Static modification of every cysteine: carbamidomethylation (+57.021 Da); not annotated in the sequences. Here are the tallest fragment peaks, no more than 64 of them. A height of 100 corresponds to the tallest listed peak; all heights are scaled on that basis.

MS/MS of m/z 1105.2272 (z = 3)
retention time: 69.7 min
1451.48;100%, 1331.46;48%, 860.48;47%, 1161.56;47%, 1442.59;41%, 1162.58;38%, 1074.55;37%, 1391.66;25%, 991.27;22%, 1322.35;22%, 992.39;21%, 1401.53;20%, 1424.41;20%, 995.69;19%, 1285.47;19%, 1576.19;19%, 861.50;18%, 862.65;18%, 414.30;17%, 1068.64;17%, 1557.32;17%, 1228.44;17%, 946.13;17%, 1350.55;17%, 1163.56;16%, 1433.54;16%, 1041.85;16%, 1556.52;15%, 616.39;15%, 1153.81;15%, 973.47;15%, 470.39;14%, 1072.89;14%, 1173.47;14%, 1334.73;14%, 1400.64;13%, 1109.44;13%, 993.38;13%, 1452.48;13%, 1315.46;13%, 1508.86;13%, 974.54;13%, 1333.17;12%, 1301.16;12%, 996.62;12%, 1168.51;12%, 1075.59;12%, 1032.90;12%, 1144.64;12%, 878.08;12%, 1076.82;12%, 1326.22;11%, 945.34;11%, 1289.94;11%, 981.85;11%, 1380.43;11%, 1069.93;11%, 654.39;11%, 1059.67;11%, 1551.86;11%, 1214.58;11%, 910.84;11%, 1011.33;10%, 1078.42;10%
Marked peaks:
y4	414.30
y6	616.39
y8	860.48
y9	973.47
y10	1074.55
y11	1161.56
b5	654.39
b17 2+	991.27
b18 2+	1041.85
b23 2+	1285.47
b25 2+	1400.64
y11-NH3	1144.64
y12-H2O	1214.58
y8 isotope	861.50
y10 isotope	1075.59
y11 isotope	1162.58
Assignment: VYYLDPTDNLLKDPVYATASTLDETTPLGK
Reliability: high, 90%
PTMs: none
Calculated monoisotopic mass: 3312.6653 Da
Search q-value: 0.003
Stretches of unproven order: V1-D5, P6-A17, P27-K30

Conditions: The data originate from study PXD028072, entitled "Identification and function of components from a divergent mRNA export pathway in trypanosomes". The sample material stems from Trypanosoma cruzi Dm28c. Digestion: trypsin. Acquisition was done on LTQ Orbitrap XL ETD. MS2 resolution: low (0.5 m/z tolerance).